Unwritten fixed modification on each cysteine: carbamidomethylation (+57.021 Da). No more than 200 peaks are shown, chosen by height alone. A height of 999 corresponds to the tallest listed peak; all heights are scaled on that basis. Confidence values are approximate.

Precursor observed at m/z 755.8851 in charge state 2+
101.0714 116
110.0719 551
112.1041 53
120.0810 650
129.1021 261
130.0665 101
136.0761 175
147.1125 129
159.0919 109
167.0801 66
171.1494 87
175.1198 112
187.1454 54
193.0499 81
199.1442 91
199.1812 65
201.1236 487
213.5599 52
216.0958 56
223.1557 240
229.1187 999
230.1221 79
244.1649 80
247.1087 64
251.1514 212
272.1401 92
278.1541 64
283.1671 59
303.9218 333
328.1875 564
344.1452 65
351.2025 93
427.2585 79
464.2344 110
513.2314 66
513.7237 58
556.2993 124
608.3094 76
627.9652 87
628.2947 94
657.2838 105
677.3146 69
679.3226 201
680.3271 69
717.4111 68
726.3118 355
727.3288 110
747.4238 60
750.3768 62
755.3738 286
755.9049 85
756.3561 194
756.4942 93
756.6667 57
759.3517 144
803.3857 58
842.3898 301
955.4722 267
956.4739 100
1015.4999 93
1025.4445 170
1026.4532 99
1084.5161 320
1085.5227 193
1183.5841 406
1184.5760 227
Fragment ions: 147.1125 -> y(1), 278.1541 -> y(2), 464.2344 -> y(3), 679.3226 -> y(5), 842.3898 -> y(6), 955.4722 -> y(7), 1084.5161 -> y(8), 1183.5841 -> y(9), 229.1187 -> b(2), 328.1875 -> b(3), 427.2585 -> b(4), 556.2993 -> b(5), 129.1021 -> y(1)-H2O, 201.1236 -> a(2), 171.1494 -> internal VV-CO, 199.1442 -> internal VV, 101.0714 -> imm Q, 136.0761 -> imm Y, 159.0919 -> imm W, 230.1221 -> b(2) iso1, 680.3271 -> y(5) iso1, 956.4739 -> y(7) iso1, 1085.5227 -> y(8) iso1
Ranking:
1) DLVVELYSQWMK, high
Mods: none
Formula: C70H107N15O20S
Monoisotopic mass: 1509.7538 Da
Share of listed intensity explained: 48%
Taxon: Mus musculus
Measured neutral mass: 1509.756 Da

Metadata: Material from Mus musculus was analysed. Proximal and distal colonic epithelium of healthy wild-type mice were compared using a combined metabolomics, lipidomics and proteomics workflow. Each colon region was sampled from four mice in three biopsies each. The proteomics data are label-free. Proteins were proteolysed with trypsin. MS2 spectra: HCD, acquired on Q Exactive HF-X.